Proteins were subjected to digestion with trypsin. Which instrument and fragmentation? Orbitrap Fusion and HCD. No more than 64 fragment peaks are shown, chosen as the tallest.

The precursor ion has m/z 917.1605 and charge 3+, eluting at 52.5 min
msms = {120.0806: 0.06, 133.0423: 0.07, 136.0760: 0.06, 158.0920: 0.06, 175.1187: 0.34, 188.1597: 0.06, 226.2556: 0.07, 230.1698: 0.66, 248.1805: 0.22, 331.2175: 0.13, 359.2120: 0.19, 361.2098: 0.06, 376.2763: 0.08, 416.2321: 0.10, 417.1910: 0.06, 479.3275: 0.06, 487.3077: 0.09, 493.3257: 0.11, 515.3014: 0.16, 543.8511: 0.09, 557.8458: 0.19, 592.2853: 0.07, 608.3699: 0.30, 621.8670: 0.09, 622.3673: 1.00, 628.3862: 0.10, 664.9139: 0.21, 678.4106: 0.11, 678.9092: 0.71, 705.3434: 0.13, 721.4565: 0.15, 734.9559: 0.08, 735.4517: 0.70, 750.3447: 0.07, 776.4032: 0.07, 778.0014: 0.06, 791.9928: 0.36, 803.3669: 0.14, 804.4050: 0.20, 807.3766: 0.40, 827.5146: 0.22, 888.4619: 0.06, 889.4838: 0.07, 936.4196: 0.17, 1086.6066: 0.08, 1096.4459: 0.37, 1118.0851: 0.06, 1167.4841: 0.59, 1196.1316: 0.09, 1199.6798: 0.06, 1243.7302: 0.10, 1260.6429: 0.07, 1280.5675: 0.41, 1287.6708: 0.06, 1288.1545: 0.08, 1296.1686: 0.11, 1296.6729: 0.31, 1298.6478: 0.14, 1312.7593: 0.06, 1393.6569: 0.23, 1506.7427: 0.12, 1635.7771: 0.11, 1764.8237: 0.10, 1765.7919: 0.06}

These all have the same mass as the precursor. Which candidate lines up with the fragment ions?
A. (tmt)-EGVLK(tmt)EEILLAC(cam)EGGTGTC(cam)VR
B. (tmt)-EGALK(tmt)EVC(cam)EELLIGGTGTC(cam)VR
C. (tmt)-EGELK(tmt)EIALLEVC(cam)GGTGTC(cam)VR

A, i.e. (tmt)-EGVLK(tmt)EEILLAC(cam)EGGTGTC(cam)VR.

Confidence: very high, 99%
Peak assignments: y1 (175.1187), y5 (592.2853), y8 (807.3766), y9 (936.4196), y10 (1096.4459), y11 (1167.4841), y12 (1280.5675), y13 (1393.6569), y14 (1506.7427), y15 (1635.7771), y16 (1764.8237), y18++ (1118.0851), y20++ (1196.1316), b1 (359.2120), b2 (416.2321), b3 (515.3014), b4 (628.3862), b5++ (493.3257), b6++ (557.8458), b7 (1243.7302), b7++ (622.3673), b8++ (678.9092), b9++ (735.4517), b10++ (791.9928), b11++ (827.5146), y1-NH3 (158.0920), y3-NH3 (417.1910), a1 (331.2175), a3 (487.3077), immonium C(cam) (133.0423), cleaved tag (230.1698)